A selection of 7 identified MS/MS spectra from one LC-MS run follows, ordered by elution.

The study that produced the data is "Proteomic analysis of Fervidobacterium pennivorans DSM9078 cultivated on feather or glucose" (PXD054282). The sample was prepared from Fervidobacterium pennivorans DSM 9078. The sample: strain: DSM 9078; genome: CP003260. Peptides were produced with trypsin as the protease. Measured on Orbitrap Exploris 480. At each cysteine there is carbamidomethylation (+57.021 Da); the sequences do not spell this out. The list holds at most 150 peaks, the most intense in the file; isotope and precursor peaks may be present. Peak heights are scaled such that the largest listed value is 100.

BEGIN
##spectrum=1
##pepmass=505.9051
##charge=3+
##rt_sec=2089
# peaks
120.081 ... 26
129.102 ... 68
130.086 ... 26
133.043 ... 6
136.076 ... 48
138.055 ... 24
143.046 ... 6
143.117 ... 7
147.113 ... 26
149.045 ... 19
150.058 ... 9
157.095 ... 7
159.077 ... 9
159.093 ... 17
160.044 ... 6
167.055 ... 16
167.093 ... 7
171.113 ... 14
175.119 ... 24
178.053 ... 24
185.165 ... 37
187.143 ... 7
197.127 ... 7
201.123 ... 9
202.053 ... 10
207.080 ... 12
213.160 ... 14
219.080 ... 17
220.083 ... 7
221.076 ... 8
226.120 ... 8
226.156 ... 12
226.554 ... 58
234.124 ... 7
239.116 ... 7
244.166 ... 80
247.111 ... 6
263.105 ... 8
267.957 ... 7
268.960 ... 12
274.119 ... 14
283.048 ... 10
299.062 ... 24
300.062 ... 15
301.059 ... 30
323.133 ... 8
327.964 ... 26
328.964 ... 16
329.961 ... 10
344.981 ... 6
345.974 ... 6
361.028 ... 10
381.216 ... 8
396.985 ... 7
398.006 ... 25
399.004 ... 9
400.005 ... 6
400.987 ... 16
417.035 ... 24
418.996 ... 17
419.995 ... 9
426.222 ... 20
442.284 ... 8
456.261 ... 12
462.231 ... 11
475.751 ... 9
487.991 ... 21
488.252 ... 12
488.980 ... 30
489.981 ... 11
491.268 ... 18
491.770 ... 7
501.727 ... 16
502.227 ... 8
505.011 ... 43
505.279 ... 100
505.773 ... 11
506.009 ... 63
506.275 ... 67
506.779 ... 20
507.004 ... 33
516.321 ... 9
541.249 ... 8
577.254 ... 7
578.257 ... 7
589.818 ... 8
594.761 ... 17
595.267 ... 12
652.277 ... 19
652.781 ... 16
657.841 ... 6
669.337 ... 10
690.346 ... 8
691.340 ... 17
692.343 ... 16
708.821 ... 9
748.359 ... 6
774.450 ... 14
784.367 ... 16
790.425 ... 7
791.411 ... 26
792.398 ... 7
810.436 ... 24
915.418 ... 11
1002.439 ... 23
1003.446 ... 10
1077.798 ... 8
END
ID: VLDWSMDKDHNR
P(correct): 0.99
Molecular formula: C64H98N20O21S | Species: Fervidobacterium pennivorans | Stretches of unproven order: H10-N11
Interpreted peaks: 175.119 (y1) | 426.222 (y3) | 541.249 (y4) | 669.337 (y5) | 784.367 (y6) | 915.418 (y7) | 1002.439 (y8) | 501.727 (y8(2+)) | 594.761 (y9(2+)) | 652.277 (y10(2+)) | 708.821 (y11(2+)) | 213.160 (b2) | 185.165 (a2) | 159.093 (Imm-W) | 502.227 (y8(2+)+i) | 595.267 (y9(2+)+i) | 652.781 (y10(2+)+i) | 1003.446 (y8+i)

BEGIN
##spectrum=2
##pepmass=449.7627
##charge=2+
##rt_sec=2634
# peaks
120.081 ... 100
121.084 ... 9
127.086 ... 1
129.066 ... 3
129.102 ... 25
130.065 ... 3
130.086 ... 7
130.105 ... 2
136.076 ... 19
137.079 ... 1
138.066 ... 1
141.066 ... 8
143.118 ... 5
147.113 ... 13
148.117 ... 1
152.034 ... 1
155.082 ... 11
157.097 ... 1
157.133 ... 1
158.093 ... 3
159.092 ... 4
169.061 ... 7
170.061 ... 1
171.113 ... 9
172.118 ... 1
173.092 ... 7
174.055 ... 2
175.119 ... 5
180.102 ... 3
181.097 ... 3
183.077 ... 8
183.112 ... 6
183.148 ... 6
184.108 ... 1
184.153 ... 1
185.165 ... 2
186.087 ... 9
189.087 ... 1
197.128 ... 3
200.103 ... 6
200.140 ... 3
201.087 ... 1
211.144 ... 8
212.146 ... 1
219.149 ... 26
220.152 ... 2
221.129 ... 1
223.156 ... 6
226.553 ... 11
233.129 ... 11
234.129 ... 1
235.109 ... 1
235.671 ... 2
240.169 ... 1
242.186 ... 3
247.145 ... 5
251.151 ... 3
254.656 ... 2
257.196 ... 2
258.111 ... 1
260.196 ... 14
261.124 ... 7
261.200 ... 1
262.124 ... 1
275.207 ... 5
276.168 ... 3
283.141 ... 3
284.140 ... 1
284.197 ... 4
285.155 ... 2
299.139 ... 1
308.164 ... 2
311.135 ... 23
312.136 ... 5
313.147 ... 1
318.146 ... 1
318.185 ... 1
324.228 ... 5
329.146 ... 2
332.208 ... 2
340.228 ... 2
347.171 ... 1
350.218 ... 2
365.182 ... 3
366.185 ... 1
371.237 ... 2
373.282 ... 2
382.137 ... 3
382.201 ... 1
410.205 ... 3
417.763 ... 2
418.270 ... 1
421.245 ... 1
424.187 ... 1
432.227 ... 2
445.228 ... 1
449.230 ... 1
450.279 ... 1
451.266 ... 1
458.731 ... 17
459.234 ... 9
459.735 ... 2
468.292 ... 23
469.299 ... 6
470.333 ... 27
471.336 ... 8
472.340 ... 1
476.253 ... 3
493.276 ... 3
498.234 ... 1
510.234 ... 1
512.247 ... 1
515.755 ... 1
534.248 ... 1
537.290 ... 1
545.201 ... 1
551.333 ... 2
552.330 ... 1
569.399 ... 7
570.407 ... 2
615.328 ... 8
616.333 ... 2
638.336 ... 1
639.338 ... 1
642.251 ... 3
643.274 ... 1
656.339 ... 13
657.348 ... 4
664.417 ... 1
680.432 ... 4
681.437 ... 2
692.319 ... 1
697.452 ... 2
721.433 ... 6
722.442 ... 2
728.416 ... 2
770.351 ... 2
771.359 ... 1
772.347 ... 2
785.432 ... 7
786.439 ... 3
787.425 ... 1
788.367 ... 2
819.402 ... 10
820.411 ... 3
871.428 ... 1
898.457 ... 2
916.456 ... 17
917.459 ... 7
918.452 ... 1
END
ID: LGIM(ox)PPVR
P(correct): 0.90
Molecular formula: C40H71N11O10S | Species: Fervidobacterium pennivorans | Stretches of unproven order: P6-V7
Interpreted peaks: 175.119 (y1) | 371.237 (y3) | 468.292 (y4) | 615.328 (y5) | 308.164 (y5(2+)) | 728.416 (y6) | 785.432 (y7) | 171.113 (b2) | 284.197 (b3) | 158.093 (y1-NH3) | 450.279 (y4-H2O) | 551.333 (y5-CH4SO) | 276.168 (y5-CH4SO(2+)) | 664.417 (y6-CH4SO) | 721.433 (y7-CH4SO) | 143.118 (a2) | 417.763 (parent-CH4SO(2+)) | 172.118 (b2+i) | 469.299 (y4+i) | 616.333 (y5+i) | 722.442 (y7-CH4SO+i) | 786.439 (y7+i)

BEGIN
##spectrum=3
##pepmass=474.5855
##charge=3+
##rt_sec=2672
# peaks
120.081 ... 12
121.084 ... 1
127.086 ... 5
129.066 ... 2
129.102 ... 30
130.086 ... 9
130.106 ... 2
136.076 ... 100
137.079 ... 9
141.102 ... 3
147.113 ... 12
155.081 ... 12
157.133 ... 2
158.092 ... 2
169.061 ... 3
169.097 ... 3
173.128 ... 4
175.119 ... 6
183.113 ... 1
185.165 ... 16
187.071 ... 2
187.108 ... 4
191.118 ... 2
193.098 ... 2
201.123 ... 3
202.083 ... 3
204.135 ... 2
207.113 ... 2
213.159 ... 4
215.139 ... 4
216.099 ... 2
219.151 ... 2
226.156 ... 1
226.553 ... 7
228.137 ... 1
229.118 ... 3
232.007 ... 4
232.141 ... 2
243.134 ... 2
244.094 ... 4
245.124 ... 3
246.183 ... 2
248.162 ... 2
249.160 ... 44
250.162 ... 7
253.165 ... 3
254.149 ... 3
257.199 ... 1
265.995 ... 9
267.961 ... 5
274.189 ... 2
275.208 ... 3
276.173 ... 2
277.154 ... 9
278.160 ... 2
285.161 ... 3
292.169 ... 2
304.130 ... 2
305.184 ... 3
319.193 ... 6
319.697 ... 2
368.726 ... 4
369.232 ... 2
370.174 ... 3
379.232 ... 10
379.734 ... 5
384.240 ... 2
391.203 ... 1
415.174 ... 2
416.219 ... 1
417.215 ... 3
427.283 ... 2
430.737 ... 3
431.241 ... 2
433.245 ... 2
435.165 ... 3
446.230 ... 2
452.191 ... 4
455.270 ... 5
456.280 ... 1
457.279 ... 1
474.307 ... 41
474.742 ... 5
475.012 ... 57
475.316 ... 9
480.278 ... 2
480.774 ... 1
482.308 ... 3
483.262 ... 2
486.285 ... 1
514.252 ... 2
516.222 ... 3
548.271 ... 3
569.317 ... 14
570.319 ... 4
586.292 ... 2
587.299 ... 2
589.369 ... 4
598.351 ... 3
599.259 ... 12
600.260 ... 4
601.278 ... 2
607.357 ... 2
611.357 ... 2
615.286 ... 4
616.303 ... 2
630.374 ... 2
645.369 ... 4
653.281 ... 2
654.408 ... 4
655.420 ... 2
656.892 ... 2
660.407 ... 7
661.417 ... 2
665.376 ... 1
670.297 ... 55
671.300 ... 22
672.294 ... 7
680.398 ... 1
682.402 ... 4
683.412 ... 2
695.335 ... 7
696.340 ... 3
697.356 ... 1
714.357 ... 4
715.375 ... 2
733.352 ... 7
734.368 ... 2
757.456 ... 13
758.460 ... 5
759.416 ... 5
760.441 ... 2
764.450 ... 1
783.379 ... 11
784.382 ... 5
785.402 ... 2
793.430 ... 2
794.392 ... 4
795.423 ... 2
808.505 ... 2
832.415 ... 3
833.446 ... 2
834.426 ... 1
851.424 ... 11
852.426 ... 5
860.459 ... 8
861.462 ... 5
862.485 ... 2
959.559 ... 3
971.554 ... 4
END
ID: EGYIVTNYHVVK
P(correct): 0.99
Molecular formula: C66H100N16O19 | Species: Fervidobacterium pennivorans | Stretches of unproven order: E1-G2, Y3-I4
Interpreted peaks: 147.113 (y1) | 246.183 (y2) | 173.128 (y3(2+)) | 482.308 (y4) | 645.369 (y5) | 759.416 (y6) | 860.459 (y7) | 430.737 (y7(2+)) | 480.278 (y8(2+)) | 187.071 (b2) | 129.102 (y1-H2O) | 130.086 (y1-NH3) | 169.061 (b2-H2O) | 415.174 (internal-NYH) | 433.245 (internal-GYIV) | 516.222 (internal-TNYH) | 136.076 (Imm-Y) | 130.106 (y1-H2O+i) | 137.079 (Imm-Y+i) | 431.241 (y7(2+)+i) | 861.462 (y7+i)

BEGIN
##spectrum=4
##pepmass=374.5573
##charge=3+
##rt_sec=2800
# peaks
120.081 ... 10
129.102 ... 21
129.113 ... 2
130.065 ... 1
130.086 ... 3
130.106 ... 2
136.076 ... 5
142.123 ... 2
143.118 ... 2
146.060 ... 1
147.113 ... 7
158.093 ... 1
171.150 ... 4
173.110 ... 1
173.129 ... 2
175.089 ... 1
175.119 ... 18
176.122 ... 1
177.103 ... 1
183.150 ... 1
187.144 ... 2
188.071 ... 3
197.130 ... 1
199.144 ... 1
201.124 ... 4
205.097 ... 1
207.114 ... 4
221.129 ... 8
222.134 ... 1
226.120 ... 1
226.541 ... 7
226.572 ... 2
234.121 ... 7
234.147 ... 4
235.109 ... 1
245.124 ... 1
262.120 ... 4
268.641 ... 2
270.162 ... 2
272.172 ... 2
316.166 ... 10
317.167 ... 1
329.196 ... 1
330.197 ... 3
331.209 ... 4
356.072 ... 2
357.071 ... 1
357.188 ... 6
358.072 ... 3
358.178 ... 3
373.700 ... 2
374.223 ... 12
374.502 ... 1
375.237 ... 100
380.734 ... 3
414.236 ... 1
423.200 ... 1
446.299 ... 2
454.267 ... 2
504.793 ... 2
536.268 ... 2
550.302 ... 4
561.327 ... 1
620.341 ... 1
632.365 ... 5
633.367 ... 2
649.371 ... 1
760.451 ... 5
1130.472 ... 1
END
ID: ITFKADVLSK
P(correct): 0.99
Molecular formula: C52H88N12O15 | Species: Fervidobacterium pennivorans | Stretches of unproven order: V7-L8
Interpreted peaks: 147.113 (y1) | 234.147 (y2) | 446.299 (y4) | 561.327 (y5) | 632.365 (y6) | 380.734 (y7(2+)) | 454.267 (y8(2+)) | 504.793 (y9(2+)) | 129.102 (y1-H2O) | 130.086 (y1-NH3) | 197.130 (b2-H2O) | 272.172 (b5-H2O(2+)) | 187.144 (a2) | 414.236 (internal-KADV) | 120.081 (Imm-F) | 633.367 (y6+i)

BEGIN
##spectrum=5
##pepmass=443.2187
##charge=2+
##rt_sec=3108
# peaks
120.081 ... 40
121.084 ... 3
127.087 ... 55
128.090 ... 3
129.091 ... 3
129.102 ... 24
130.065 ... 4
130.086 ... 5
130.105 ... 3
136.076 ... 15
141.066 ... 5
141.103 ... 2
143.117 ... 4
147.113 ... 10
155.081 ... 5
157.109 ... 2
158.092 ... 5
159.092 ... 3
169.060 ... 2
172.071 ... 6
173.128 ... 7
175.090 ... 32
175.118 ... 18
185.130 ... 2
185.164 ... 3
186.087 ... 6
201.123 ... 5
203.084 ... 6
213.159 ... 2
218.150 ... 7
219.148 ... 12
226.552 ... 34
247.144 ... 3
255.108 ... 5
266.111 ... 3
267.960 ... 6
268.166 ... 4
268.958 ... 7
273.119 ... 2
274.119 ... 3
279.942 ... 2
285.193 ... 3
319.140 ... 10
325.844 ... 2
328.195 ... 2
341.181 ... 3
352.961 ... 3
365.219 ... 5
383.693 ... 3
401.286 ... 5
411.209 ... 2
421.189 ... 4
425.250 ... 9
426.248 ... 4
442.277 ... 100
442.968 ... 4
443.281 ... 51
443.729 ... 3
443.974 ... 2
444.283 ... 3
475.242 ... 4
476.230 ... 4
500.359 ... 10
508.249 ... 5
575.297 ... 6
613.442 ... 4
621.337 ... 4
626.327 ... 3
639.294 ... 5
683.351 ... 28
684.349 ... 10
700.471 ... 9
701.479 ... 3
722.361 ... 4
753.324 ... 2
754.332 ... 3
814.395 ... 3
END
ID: AMGNFFAK
P(correct): 0.99
Molecular formula: C41H60N10O10S | Species: Fervidobacterium pennivorans | Stretches of unproven order: N4-F5
Interpreted peaks: 147.113 (y1) | 218.150 (y2) | 365.219 (y3) | 626.327 (y5) | 683.351 (y6) | 814.395 (y7) | 203.084 (b2) | 129.102 (y1-H2O) | 130.086 (y1-NH3) | 201.123 (y2-NH3) | 175.090 (a2) | 319.140 (internal-GNF) | 120.081 (Imm-F) | 121.084 (Imm-F+i) | 130.105 (y1-H2O+i) | 684.349 (y6+i)

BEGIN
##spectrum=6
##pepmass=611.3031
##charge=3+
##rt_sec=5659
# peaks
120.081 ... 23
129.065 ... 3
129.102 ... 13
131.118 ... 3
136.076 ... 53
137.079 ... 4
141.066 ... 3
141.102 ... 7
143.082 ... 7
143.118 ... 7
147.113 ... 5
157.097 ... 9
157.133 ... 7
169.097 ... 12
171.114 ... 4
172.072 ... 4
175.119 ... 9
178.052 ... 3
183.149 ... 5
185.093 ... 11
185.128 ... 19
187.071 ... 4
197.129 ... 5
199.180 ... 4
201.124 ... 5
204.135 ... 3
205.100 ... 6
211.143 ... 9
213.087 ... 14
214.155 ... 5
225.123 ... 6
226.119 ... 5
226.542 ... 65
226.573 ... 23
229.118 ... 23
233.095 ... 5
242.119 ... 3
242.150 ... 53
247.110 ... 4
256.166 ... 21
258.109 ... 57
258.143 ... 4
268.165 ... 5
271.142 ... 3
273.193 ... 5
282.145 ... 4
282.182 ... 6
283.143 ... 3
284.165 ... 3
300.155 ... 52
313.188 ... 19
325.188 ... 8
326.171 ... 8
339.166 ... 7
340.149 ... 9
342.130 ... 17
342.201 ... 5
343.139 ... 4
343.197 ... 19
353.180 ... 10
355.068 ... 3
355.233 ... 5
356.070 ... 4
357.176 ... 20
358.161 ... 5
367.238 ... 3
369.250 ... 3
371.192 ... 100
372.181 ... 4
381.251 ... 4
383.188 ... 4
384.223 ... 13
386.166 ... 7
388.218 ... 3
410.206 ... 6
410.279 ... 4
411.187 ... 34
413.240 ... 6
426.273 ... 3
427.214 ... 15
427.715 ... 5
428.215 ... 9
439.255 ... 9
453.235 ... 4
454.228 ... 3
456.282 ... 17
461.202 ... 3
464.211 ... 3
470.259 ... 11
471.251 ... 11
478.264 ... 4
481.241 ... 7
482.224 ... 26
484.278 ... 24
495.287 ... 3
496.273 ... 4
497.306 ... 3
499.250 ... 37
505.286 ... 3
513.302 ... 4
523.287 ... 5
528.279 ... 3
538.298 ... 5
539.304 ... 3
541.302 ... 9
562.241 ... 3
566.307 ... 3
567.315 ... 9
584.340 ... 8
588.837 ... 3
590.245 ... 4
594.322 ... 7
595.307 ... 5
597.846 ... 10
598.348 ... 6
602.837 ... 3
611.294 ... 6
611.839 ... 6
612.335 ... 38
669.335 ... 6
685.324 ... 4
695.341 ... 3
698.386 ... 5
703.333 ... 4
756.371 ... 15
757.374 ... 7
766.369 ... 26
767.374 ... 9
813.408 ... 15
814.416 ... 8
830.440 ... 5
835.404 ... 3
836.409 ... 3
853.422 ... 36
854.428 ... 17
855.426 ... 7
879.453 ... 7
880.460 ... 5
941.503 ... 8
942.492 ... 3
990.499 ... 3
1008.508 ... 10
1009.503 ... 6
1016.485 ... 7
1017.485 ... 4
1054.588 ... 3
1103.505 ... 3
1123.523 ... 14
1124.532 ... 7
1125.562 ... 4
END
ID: TMVEELLYPSMYTVR
P(correct): 0.90
Molecular formula: C82H130N18O25S2 | Species: Fervidobacterium pennivorans | Stretches of unproven order: T1-M2, V3-E4, Y12-V14
Interpreted peaks: 175.119 (y1) | 538.298 (y4) | 669.335 (y5) | 756.371 (y6) | 853.422 (y7) | 427.214 (y7(2+)) | 1016.485 (y8) | 233.095 (b2) | 461.202 (b4) | 590.245 (b5) | 703.333 (b6) | 326.171 (y5-H2O(2+)) | 835.404 (y7-H2O) | 685.324 (b6-H2O) | 205.100 (a2) | 136.076 (Imm-Y) | 137.079 (Imm-Y+i) | 427.715 (y7(2+)+i) | 539.304 (y4+i) | 757.374 (y6+i) | 854.428 (y7+i) | 855.426 (y7+2i) | 1017.485 (y8+i)

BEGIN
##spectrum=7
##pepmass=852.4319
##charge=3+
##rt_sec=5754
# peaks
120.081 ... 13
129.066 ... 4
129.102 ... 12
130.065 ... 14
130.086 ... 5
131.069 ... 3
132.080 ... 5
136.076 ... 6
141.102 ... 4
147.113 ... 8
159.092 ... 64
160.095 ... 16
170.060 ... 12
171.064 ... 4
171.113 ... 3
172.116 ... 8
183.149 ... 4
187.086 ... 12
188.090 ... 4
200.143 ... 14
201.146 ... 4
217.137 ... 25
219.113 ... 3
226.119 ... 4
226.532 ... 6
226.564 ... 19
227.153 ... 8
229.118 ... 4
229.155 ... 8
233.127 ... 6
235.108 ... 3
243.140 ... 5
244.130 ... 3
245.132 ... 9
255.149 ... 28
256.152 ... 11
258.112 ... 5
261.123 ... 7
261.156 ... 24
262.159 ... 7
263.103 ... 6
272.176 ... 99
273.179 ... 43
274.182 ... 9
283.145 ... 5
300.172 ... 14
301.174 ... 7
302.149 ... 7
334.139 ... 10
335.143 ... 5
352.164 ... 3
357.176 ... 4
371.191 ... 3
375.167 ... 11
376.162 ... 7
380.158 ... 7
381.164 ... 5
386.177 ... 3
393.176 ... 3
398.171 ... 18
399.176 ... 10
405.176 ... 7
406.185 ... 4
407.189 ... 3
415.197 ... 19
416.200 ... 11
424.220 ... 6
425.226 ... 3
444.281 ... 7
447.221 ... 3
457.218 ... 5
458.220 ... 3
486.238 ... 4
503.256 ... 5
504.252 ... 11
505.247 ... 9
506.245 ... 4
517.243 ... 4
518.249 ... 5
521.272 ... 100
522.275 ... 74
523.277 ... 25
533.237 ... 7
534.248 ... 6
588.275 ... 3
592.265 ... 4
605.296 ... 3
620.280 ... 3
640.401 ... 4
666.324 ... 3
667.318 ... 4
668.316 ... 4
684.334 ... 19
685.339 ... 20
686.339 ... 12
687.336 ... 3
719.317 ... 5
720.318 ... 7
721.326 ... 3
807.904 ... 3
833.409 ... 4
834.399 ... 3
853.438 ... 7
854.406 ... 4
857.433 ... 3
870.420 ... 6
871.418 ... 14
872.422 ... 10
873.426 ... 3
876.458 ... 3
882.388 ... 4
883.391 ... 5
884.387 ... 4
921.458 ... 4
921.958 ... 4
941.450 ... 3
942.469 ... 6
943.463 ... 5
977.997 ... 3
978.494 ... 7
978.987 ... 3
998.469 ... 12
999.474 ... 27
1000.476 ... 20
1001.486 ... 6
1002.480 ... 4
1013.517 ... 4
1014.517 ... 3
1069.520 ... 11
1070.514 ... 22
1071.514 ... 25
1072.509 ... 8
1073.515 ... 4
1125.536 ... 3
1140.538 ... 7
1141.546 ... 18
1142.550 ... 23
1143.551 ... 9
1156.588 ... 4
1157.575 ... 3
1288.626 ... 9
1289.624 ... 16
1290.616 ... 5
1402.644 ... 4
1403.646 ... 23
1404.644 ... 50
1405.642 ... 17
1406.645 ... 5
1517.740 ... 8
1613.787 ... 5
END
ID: MLGAEVIEVTEQIEHNGNFPTVK
P(correct): 0.90
Molecular formula: C112H179N29O37S | Species: Fervidobacterium pennivorans | Stretches of unproven order: M1-L2, G3-V6, E8-V9, T10-I13, N16-F19, P20-V22
Interpreted peaks: 147.113 (y1) | 444.281 (y4) | 876.458 (y8) | 1013.517 (y9) | 1142.550 (y10) | 1613.787 (y14) | 921.458 (y16(2+)) | 977.997 (y17(2+)) | 245.132 (b2) | 129.102 (y1-H2O) | 130.086 (y1-NH3) | 229.155 (y2-NH3) | 1125.536 (y10-NH3) | 217.137 (a2) | 120.081 (Imm-F) | 921.958 (y16(2+)+i) | 978.494 (y17(2+)+i) | 978.987 (y17(2+)+2i) | 1014.517 (y9+i) | 1143.551 (y10+i)
Further peaks fit a co-eluting peptide: WIDFAAGAWYPYNK/2 at m/z 851.41, with 261.156 (y2) | 300.172 (b2) | 415.197 (b3) | 424.220 (y3) | 521.272 (y4) | 684.334 (y5) | 870.420 (y6) | 941.450 (y7) | 998.469 (y8) | 1402.644 (y12)